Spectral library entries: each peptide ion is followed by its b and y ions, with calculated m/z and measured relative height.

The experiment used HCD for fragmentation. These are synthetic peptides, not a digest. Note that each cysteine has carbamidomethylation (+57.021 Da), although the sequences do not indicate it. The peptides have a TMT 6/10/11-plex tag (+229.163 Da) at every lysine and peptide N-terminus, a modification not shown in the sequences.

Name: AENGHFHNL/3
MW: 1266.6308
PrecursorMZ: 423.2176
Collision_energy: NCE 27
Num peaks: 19
132.102 12 y1
246.145 18 y2
301.207 7 b1
334.169 10 y5++
362.680 6 y6++
369.690 45 b5++
383.204 8 y3
419.701 3 y7++
430.250 30 b2
443.224 27 b6++
511.754 100 b7++
530.272 15 y4
544.293 13 b3
568.775 55 b8++
601.314 40 b4
667.331 4 y5
724.353 2 y6
738.373 27 b5
885.442 37 b6

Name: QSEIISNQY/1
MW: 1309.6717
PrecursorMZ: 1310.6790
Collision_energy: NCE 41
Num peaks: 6
358.229 33 b1
445.261 33 b2
574.303 100 b3
687.387 21 b4
800.472 4 b5
887.504 1 b6

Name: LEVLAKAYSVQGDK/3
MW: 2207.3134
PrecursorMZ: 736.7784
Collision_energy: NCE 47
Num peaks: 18
343.254 49 b1
376.276 65 y1
472.297 100 b2
491.303 6 y2
548.324 16 y3
556.876 12 b6++
571.365 42 b3
592.394 8 b7++
673.926 3 b8++
676.383 8 y4
684.449 29 b4
717.442 3 b9++
755.486 16 b5
775.451 4 y5
862.483 6 y6
1025.547 3 y7
1096.584 3 y8
1112.744 1 b6

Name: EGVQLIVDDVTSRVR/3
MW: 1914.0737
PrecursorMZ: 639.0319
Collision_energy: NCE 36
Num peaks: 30
175.119 30 y1
215.648 1 y3++
259.164 3 y4++
274.187 6 y2
309.688 6 y5++
359.222 100 y6++
416.234 9 b2
416.735 78 y7++
430.288 1 y3
474.249 5 y8++
515.303 25 b3
517.320 4 y4
523.783 7 y9++
580.325 4 y10++
618.368 7 y5
636.867 2 y11++
643.361 42 b4
700.896 1 y12++
717.437 4 y6
756.445 30 b5
778.941 5 y14++
821.454 7 b13++
832.464 5 y7
869.529 9 b6
870.988 4 b14++
947.490 4 y8
968.598 1 b7
1046.559 3 y9
1083.625 4 b8
1198.652 2 b9

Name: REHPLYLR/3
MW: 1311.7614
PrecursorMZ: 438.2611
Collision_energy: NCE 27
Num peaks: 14
175.119 56 y1
258.161 48 b2++
326.690 49 b3++
331.205 76 y5++
375.216 12 b4++
431.758 30 b5++
451.266 29 y3
513.290 100 b6++
564.350 16 y4
569.832 76 b7++
652.373 15 b3
661.403 64 y5
798.462 27 y6
927.505 12 y7

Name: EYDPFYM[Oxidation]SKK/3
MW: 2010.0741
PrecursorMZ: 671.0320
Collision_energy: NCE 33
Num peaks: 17
359.213 13 b1
367.270 9 y2++
376.276 8 y1
410.786 7 y3++
484.304 3 y4++
522.276 6 b2
565.836 3 y5++
637.303 100 b3
687.896 62 y7++
733.534 1 y2
734.356 2 b4
745.410 2 y8++
818.410 2 b9++
820.566 3 y3
826.942 3 y9++
881.424 6 b5
1044.488 2 b6

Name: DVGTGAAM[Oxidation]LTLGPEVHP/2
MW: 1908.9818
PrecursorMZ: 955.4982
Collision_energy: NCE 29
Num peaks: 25
116.071 1 y1
253.130 32 y2
345.197 14 b1
352.198 9 y3
444.266 10 b2
481.241 1 y4
501.287 4 b3
578.293 7 y5
602.335 7 b4
635.315 14 y6
659.356 3 b5
730.393 8 b6
748.399 5 y7
801.430 11 b7
849.446 4 y8
897.966 100 b16++
948.466 11 b8
962.531 2 y9
1061.550 11 b9
1162.598 13 b10
1275.682 21 b11
1332.703 18 b12
1466.731 2 y15
1558.798 8 b14
1657.867 13 b15

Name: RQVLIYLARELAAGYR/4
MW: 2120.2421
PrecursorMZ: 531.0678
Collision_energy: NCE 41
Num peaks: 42
175.119 52 y1
193.639 23 b1++
257.669 23 b2++
307.203 18 b3++
338.182 3 y2
363.745 34 b4++
386.271 15 b1
395.204 22 y3
420.287 37 b5++
448.289 14 b9+++
466.241 43 y4
468.257 5 y8++
491.303 13 b10+++
501.819 65 b6++
503.775 19 y9++
514.330 3 b2
528.998 11 b11+++
537.278 61 y5
552.677 19 b12+++
558.361 43 b7++
560.317 37 y10++
576.356 14 b13+++
593.879 22 b8++
595.363 34 b14+++
613.398 6 b3
641.849 100 y11++
649.717 5 b15+++
650.362 33 y6
698.391 65 y12++
726.482 10 b4
736.451 4 b10++
754.933 25 y13++
779.405 22 y7
792.993 4 b11++
804.467 12 y14++
828.512 6 b12++
839.566 10 b5
864.030 3 b13++
868.496 8 y15++
892.541 13 b14++
1002.630 6 b6
1115.714 2 b7

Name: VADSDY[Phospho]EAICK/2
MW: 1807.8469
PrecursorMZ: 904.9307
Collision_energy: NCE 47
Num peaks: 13
329.239 100 b1
376.276 45 y1
400.276 39 b2
515.303 89 b3
536.306 62 y2
602.335 10 b4
649.390 15 y3
717.362 60 b5
720.428 11 y4
849.470 2 y5
960.391 6 b6
1089.434 10 b7
1160.471 3 b8

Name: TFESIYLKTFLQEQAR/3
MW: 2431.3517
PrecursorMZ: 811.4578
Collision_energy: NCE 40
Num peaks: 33
175.119 78 y1
246.156 14 y2
331.218 59 b1
374.215 44 y3
478.286 28 b2
503.257 17 y4
607.329 66 b3
631.316 23 y5
675.391 15 y9++
694.361 100 b4
720.929 34 b8++
731.933 13 y10++
744.400 26 y6
771.453 28 b9++
807.445 68 b5
813.464 18 y11++
844.987 27 b10++
870.006 6 y12++
891.468 34 y7
901.529 17 b11++
913.522 15 y13++
965.558 13 b12++
970.508 51 b6
978.044 7 y14++
992.516 60 y8
1030.079 6 b13++
1051.578 13 y15++
1083.592 28 b7
1094.109 4 b14++
1129.627 15 b15++
1349.774 18 y9
1462.858 12 y10
1625.921 14 y11